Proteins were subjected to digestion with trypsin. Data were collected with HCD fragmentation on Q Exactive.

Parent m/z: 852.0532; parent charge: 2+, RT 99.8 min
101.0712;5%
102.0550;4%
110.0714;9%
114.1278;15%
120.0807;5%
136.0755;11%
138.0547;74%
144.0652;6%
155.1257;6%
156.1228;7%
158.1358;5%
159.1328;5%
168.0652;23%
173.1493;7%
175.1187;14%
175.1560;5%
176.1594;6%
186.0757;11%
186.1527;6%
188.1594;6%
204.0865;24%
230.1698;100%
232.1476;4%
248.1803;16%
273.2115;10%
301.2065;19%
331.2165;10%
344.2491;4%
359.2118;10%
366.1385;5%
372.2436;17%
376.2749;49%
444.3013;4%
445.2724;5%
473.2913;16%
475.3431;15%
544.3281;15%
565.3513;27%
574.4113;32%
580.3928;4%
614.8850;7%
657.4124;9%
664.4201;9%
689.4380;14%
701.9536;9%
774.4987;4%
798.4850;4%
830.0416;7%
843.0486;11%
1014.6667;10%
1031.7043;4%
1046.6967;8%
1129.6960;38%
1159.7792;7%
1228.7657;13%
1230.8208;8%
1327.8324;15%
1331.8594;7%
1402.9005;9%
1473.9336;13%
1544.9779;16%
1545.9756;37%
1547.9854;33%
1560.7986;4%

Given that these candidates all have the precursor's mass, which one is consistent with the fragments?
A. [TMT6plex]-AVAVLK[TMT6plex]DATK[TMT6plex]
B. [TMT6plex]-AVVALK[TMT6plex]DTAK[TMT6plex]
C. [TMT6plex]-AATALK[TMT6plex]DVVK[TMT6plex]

Result: C, [TMT6plex]-AATALK[TMT6plex]DVVK[TMT6plex]. Ion matches (b and y): 6 for A, 6 for B and 23 for C.

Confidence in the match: 99%
Identified fragments: 230.1698: intact tag, 376.2749: y1, 1129.6960: b7, 574.4113: y3, 565.3513: b7^2, 301.2065: b1, 372.2436: b2, 473.2913: b3, 544.3281: b4, 1327.8324: b9, 475.3431: y2, 689.4380: y4, 1228.7657: b8, 843.0486: parent-18^2, 1014.6667: b6, 273.2115: a1, 657.4124: b5, 1402.9005: y9, 664.4201: b9^2, 701.9536: y9^2, 1230.8208: y7, 1046.6967: y5, 614.8850: b8^2, 1331.8594: y8, 1159.7792: y6, 580.3928: y6^2, 344.2491: a2